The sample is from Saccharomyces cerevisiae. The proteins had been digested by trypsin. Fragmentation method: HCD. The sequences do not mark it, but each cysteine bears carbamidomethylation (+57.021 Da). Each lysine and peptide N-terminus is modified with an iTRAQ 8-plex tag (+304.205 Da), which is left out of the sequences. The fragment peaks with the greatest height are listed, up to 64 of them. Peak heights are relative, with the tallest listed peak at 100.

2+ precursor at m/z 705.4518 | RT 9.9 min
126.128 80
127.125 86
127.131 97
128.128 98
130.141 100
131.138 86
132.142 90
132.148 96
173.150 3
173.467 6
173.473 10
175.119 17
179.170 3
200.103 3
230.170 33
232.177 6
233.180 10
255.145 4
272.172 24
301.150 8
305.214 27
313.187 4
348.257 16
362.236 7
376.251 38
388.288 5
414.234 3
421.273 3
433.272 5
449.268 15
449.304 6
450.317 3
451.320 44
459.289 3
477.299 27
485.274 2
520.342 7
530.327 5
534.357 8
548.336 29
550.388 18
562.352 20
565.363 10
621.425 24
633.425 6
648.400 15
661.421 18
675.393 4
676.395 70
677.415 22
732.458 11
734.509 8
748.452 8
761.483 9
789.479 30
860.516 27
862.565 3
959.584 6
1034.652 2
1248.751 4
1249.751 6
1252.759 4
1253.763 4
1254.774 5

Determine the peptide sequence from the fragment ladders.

Precursor: m/z 705.4518; charge: 2+; neutral mass: 1408.889 Da.

Stepping through the y ions from the C-terminus, beginning from water plus a proton (19.018):
y1 451.320: +432.302 = K(+304.21)
y2 550.388: +99.068 = V
y3 621.425: +71.037 = A
y4 734.509: +113.084 = L/I
y5 862.565: +128.056 = Q
y7 1034.652: +172.087 = maybe A + T; order not shown
Last y -> MH+ (whole peptide): 375.24 = A with the terminal +304.21

From the N-terminus, the b series, with one proton (1.007) as its origin:
b1 376.251: +375.244 = A with the terminal +304.21
b2 477.299: +101.048 = T
b3 548.336: +71.037 = A
b4 676.395: +128.059 = Q
b5 789.479: +113.084 = L/I
b6 860.516: +71.037 = A
b7 959.584: +99.068 = V
Remainder from the last b ion to MH+ minus water: 432.30 = K(+304.21)

The match is ATAQIAVK (calculated mass 1408.886 Da). The mass differences alone cannot distinguish L from I.

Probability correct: 99%
Assignments: 301.150: internal TAQ; 305.214: tag ion; 313.187: internal AQI; 348.257: a1+; 376.251: b1+; 414.234: internal TAQI; 449.304: a2+; 451.320: y1+; 459.289: b2-H2O+; 477.299: b2+; 520.342: a3+; 530.327: b3-H2O+; 548.336: b3+; 550.388: y2+; 621.425: y3+; 648.400: a4+; 676.395: b4+; 734.509: y4+; 761.483: a5+; 789.479: b5+; 860.516: b6+; 862.565: y5+; 959.584: b7+; 1034.652: y7+